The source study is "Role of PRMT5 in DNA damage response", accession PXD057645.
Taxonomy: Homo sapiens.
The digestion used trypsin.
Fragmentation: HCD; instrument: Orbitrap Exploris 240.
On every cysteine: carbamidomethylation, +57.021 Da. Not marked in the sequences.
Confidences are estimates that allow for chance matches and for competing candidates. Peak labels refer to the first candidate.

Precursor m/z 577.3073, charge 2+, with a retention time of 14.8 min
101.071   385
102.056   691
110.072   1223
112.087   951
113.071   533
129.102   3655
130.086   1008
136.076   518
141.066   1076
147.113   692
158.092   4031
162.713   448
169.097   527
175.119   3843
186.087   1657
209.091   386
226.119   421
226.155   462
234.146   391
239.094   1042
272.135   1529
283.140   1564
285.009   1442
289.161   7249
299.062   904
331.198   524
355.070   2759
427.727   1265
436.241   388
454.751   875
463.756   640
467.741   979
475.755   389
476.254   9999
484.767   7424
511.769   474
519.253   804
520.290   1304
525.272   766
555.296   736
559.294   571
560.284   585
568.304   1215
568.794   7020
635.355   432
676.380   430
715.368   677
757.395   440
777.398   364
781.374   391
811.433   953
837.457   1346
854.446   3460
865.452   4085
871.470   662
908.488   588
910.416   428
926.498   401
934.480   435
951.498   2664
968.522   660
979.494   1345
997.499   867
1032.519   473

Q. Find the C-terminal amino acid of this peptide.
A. Arginine, written R.

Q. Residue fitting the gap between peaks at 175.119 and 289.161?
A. The spacing comes out at 114.042. That corresponds to asparagine (N), residue mass 114.043.

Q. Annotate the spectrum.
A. y1 (175.12), y2 (289.16), y4 (519.25), y7 (871.47), y7^2 (436.24), y8 (968.52), y8^2 (484.77), y9^2 (520.29), b2 (186.09), b3 (283.14), b8 (865.45), b9 (979.49), y2-NH3 (272.14), y6-NH3 (757.40), y7-NH3 (854.45), y7-NH3^2 (427.73), y8-NH3 (951.50), y8-NH3^2 (476.25), y9-NH3^2 (511.77), a2 (158.09), a8 (837.46), p-H2O^2 (568.30), p-NH3^2 (568.79), AP internal (169.10), E immonium (102.06), R-NH3 immonium (112.09)

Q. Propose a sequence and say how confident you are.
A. NAPPVRTENR (99%)

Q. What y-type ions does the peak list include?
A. y1, y2, y4, y7, y8 and y9.